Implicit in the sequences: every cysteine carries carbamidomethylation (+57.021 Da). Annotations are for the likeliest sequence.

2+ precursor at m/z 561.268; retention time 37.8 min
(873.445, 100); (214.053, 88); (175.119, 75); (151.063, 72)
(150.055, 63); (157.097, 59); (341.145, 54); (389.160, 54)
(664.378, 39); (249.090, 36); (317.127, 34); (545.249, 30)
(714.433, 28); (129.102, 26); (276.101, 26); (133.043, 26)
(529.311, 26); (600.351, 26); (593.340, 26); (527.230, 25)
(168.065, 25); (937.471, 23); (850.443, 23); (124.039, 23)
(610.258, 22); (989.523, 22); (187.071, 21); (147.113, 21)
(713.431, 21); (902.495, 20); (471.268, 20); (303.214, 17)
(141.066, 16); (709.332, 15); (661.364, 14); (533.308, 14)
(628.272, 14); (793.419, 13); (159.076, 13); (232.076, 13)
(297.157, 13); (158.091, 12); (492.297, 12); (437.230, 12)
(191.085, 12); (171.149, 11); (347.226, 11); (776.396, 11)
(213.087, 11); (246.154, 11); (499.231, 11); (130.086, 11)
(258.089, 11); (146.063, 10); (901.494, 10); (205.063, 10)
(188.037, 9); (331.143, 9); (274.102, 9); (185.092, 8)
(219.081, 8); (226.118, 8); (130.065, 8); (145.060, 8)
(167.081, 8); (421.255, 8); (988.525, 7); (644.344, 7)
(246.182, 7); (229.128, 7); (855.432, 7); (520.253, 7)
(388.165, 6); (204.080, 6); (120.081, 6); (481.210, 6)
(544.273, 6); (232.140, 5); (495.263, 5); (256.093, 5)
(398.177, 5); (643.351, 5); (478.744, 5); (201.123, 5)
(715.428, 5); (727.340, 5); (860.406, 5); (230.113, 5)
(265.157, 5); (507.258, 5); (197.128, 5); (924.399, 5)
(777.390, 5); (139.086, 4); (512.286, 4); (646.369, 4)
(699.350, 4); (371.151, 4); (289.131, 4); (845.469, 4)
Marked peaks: 129.102 -> y1-H2O, 130.086 -> y1-NH3, 147.113 -> y1, 185.092 -> b2-CH4SO, 246.182 -> y2, 249.090 -> b2, 347.226 -> y3, 437.230 -> y7²⁺, 533.308 -> y4, 643.351 -> y5-H2O, 644.344 -> y5-NH3, 661.364 -> y5, 776.396 -> y6, 855.432 -> y7-H2O, 873.445 -> y7
Candidates, best first:
  TM[Oxidation]PDQWTVK	fairly high
Formula: C49H76N12O16S | Monoisotopic mass: 1120.5223 Da | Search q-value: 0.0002 | Protein: Methionine aminopeptidase (map, Q1LNF9) | Organism: Cupriavidus metallidurans | Residues whose order the peaks leave open: T1-M2

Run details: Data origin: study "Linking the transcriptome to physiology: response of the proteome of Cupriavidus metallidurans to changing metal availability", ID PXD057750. Derived from Cupriavidus metallidurans CH34. Sample details: medium: Tris-buffered mineral salt medium with sodium gluconate. Proteolysis: trypsin. Acquisition details: instrument Orbitrap Exploris 480, fragmentation HCD.